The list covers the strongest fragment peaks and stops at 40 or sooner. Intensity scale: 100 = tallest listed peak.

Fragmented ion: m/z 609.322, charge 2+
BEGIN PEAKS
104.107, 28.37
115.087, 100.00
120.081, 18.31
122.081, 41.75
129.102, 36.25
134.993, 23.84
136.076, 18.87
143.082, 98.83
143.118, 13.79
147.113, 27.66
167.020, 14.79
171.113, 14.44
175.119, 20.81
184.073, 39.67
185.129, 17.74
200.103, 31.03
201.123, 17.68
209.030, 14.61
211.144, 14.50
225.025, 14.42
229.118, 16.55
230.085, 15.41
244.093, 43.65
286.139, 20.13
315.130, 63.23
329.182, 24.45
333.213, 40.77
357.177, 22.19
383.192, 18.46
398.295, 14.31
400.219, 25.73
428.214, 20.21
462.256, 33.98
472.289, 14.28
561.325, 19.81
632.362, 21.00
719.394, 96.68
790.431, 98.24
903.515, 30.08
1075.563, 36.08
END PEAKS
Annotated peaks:
115.087 a2
129.102 y1-H2O
143.082 b2
143.118 int(AV-CO)
147.113 y1
171.113 int(AV)
185.129 int(LA)
200.103 b3
201.123 int(DL-CO)
229.118 int(DL)
244.093 int(AGD)
286.139 int(GDL)
315.130 b4
329.182 int(ASAV)
333.213 y3
357.177 int(AGDL)
400.219 a5
428.214 b5
462.256 y4
561.325 y5
632.362 y6
719.394 y7
790.431 y8
903.515 y9
1075.563 y11
Ranking:
#1 AAGDLASAVESVK | firm, 99%
Modifications: none | Theoretical neutral mass: 1216.6299 Da | Bond coverage: 10 of 12 | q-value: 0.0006

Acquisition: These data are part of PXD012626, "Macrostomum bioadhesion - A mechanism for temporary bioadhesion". Origin (species): Macrostomum lignano. Sample details: strain: DV1. Digest: trypsin. How were the spectra acquired? On Q Exactive, using HCD.